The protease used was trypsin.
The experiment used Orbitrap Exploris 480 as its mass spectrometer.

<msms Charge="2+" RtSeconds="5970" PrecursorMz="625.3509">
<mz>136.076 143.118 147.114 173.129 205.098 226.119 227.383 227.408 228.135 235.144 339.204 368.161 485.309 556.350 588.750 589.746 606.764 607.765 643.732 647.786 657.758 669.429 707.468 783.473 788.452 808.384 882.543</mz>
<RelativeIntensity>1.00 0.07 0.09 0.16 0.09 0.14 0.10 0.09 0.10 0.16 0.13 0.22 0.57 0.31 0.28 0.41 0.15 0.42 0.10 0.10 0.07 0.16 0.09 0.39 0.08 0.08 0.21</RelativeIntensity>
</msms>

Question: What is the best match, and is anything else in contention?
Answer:
* FGYVNLAPQIK - 0.99

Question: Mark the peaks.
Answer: 136.076 -> imm. Y; 485.309 -> y4; 783.473 -> y7; 556.350 -> y5; 368.161 -> b3; 882.543 -> y8; 669.429 -> y6; 226.119 -> int. PQ; 339.204 -> int. PQI; 228.135 -> int. NL; 205.098 -> b2; 147.114 -> y1

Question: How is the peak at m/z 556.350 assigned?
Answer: Ion: y5. m/z: 556.350. Corresponds to the last 5 residues (APQIK), charge 1+.